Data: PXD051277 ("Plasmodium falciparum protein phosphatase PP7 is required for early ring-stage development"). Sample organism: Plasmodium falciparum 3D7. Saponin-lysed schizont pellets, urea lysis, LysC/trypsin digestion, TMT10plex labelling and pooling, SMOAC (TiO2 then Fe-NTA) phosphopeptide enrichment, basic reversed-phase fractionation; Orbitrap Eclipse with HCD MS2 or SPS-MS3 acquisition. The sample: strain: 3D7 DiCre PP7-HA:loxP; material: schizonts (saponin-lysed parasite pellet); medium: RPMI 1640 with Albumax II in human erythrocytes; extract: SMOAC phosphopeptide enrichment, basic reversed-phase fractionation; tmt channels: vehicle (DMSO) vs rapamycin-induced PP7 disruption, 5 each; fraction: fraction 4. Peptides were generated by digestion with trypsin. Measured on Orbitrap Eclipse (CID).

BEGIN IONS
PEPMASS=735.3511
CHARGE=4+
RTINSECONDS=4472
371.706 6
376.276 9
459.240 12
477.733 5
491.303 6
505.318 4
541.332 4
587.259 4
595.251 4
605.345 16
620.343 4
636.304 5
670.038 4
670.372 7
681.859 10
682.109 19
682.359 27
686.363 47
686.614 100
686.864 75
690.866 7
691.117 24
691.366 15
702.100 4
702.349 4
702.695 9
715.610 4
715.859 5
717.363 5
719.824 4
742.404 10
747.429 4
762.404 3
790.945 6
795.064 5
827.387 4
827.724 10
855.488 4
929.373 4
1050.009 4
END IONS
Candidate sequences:
1. (+229.16)-NDSRNS(+79.97)S(+79.97)HASPSVELLLHNDK(+229.16), outside chance
2. (+229.16)-NDS(+79.97)RNSS(+79.97)HASPSVELLLHNDK(+229.16), outside chance
3. (+229.16)-NDS(+79.97)RNS(+79.97)SHASPSVELLLHNDK(+229.16), outside chance
The peaks do not settle the modification site.
Observed mass: 2937.375 Da
Fragment matches under the best match: 376.28 is y1; 491.30 is y2; 605.35 is y3; 742.40 is y4; 371.71 is y4++; 855.49 is y5; 541.33 is y7++; 747.43 is y11++; 790.95 is y12++; 827.39 is y19+++; 459.24 is b2; 929.37 is b14++; 595.25 is b8-H3PO4++; 1050.01 is b17-H3PO4++; 827.72 is y19+++ iso1